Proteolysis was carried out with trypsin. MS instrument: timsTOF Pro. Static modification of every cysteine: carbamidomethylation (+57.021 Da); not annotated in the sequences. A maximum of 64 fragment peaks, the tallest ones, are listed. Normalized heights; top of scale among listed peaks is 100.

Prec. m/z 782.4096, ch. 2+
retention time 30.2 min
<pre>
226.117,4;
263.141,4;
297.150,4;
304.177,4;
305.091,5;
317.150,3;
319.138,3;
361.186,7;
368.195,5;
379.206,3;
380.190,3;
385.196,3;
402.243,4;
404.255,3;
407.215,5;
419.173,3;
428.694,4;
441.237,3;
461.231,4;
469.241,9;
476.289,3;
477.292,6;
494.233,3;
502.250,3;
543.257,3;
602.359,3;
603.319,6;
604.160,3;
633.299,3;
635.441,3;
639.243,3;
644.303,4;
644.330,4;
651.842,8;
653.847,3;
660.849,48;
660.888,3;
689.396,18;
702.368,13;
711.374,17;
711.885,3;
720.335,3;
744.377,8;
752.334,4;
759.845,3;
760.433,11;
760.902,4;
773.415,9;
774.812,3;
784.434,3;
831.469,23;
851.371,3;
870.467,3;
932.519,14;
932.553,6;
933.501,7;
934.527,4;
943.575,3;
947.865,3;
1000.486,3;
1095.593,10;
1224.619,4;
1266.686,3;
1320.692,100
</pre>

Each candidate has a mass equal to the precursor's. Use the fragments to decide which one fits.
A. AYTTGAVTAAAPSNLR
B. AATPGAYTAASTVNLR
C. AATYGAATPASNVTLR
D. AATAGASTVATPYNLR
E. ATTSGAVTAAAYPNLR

Answer: B
The number of matched b and y ions is 2 for A, 10 for B, 6 for C, 5 for D and 1 for E.

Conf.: 0.99
Fragment matches:
  1320.69 y13+
  660.85 y13++
  831.47 y8+
  689.40 y6+
  711.37 y14++
  932.52 y9+
  702.37 y14-H2O++
  760.43 y7+
  469.24 b6+
  651.84 y13-H2O++
  603.32 y12-H2O++
  226.12 b3-H2O+
  402.24 y3+
  380.19 b5-H2O+
  602.36 y5+